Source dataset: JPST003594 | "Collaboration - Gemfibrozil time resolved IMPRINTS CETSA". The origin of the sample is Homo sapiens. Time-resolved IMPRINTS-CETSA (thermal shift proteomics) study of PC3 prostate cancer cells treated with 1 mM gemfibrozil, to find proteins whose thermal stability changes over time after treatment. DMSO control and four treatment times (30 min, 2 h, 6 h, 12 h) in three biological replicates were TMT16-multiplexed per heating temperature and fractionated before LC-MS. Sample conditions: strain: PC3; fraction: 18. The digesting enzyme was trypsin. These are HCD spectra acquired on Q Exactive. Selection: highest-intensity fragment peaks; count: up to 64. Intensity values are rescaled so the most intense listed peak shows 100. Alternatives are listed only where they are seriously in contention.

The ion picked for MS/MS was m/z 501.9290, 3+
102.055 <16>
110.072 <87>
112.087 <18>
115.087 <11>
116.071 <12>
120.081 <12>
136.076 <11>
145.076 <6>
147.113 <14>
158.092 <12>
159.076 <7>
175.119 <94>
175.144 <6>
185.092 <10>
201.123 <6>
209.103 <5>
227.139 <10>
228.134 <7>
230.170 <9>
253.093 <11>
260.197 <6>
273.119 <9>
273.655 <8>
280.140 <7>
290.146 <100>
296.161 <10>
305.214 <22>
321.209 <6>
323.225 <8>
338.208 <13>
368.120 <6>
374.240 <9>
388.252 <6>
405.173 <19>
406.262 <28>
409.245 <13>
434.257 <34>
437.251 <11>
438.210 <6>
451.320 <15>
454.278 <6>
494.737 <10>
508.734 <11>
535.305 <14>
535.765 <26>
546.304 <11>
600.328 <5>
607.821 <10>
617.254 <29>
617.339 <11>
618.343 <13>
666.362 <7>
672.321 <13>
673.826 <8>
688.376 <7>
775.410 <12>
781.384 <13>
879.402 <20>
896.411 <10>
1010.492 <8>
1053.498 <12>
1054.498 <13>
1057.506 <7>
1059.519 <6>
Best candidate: (tmtpro)-EPSLRPDDDR [99%]
Modifications: a TMTpro tag on the N-terminus
Elemental formula: C56[13C]7H103N17[15N]2O23
Error: +0.1 ppm
Matched intensity: 48%
Bond coverage: 6 of 9
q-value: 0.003
From protein: Eukaryotic translation initiation factor 3 subunit A (EIF3A, Q14152)
Residues: 947-956
Organism: Homo sapiens
Order not shown by the fragments: P2-S3, L4-R5, P6-D7
Marked peaks:
102.055: E immonium
112.087: R-NH3 immonium
158.092: y1-NH3
175.119: y1
273.119: y2-NH3
290.146: y2
305.214: cleaved tag
405.173: y3
406.262: a1
434.257: b1
454.278: PSLR internal
535.765: y9²⁺
600.328: b3-H2O
607.821: b8²⁺
617.254: y5
618.343: b3
666.362: PSLRPD internal
1053.498: y9-NH3
1054.498: y9-NH3 iso1